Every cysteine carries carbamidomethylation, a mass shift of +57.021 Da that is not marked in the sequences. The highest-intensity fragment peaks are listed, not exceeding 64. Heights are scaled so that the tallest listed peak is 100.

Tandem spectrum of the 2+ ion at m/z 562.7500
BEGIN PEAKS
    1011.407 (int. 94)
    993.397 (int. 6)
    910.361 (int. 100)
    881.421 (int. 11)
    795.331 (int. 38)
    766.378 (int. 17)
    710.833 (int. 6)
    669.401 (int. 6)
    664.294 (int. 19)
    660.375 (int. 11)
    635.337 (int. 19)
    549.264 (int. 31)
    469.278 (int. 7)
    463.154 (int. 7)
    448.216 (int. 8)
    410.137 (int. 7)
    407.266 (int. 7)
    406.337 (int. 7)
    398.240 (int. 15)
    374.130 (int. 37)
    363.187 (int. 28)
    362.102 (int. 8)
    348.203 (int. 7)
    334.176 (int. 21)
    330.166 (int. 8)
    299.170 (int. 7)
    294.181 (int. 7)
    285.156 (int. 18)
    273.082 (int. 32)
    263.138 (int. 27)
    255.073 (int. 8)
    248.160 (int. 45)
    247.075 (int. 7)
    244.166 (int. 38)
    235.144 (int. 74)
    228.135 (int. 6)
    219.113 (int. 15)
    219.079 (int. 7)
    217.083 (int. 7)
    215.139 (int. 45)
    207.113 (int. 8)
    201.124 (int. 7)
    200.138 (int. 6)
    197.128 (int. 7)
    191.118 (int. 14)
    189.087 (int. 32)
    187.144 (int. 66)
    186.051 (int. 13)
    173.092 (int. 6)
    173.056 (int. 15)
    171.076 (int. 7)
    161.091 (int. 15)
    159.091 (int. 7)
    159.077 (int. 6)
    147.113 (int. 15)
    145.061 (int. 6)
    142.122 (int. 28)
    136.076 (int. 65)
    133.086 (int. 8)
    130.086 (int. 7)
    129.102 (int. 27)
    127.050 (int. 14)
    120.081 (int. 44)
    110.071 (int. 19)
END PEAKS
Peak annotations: 147.113 (y1 +K) | 248.160 (y2 +T) | 363.187 (y3 +D) | 549.264 (y4 +W) | 664.294 (y5 +D) | 795.331 (y6 +M) | 910.361 (y7 +D) | 1011.407 (y8 +T) | 215.139 (b2 +IT) | 330.166 (b3 +D) | 129.102 (y1-H2O) | 130.086 (y1-NH3) | 993.397 (y8-H2O) | 197.128 (b2-H2O) | 187.144 (a2) | 362.102 (int DMD) | 159.091 (W immonium)
Leading candidate: ITDMDWDTK
Reliability: 99%
Competing matches: nothing close
Mods: none
Share of listed intensity explained: 42%
Backbone bonds with an ion: 8 of 8
Source protein: Beta,beta-carotene 15,15'-dioxygenase (BCO1, Q9HAY6)
Residues: 518-526
Residues the ladder does not order: none

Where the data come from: The sample was sourced from Homo sapiens. The peptide ions were fragmented by HCD.